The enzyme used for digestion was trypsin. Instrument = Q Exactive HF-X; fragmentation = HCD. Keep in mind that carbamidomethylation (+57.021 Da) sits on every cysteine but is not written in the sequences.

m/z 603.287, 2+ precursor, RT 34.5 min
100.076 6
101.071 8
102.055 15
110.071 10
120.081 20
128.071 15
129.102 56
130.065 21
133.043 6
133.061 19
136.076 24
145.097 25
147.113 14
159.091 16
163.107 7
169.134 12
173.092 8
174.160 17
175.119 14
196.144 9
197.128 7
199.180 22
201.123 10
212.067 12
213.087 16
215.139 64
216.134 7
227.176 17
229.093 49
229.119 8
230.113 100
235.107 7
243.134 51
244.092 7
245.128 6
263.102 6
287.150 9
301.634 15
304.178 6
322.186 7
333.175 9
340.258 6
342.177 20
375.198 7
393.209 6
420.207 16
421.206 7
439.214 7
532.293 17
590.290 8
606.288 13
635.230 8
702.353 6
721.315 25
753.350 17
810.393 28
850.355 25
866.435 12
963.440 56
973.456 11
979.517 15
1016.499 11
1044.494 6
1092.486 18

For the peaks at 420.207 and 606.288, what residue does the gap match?
Delta = 186.081; match: tryptophan (W) (residue mass 186.079).

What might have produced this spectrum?
IELEDWSGEK - 99%

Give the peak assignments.
215.139 (a2); 963.440 (y8); 129.102 (y1-H2O); 243.134 (b2); 850.355 (y7); 721.315 (y6); 1092.486 (y9); 159.091 (imm. W); 420.207 (y4); 102.055 (imm. E); 147.113 (y1); 606.288 (y5); 333.175 (y3)

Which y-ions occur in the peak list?
y1, y3, y4, y5, y6, y7, y8 and y9.

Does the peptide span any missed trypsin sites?
None were missed.

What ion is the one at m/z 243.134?
That's b2 at m/z 243.134, in other words the first 2 residues (IE), charge 1+.